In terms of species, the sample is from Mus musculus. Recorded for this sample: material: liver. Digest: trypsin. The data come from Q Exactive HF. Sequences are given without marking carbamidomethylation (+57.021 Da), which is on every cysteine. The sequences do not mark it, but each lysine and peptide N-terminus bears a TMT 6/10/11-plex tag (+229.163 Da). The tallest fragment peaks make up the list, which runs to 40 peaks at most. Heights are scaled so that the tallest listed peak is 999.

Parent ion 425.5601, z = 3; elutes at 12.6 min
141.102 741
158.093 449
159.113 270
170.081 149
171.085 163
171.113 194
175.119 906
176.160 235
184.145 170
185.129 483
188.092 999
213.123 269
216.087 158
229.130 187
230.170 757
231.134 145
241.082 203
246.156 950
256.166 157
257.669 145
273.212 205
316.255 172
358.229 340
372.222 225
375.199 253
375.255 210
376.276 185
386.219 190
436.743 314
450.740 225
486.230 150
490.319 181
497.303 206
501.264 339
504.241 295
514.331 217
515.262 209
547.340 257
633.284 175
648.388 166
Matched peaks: 175.119 y1, 246.156 y2, 375.199 y3, 504.241 y4, 633.284 y5, 358.229 b1, 514.331 b2, 257.669 b2++, 386.219 b4++, 450.740 b5++, 515.262 b6++, 158.093 y1-NH3, 229.130 y2-NH3, 486.230 y4-H2O, 497.303 b2-NH3, 230.170 tag ion
Match: QRQEEEAR, 99%
Mods: only the fixed ones
Chemical formula: C48[13C]4H88N17[15N]O19
Theoretical neutral mass: 1273.6578 Da
Precursor error: +0.6 ppm
Matched intensity: 46%
Bond coverage: 7 of 7
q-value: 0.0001
Protein: 26S proteasome non-ATPase regulatory subunit 4 (Psmd4, O35226)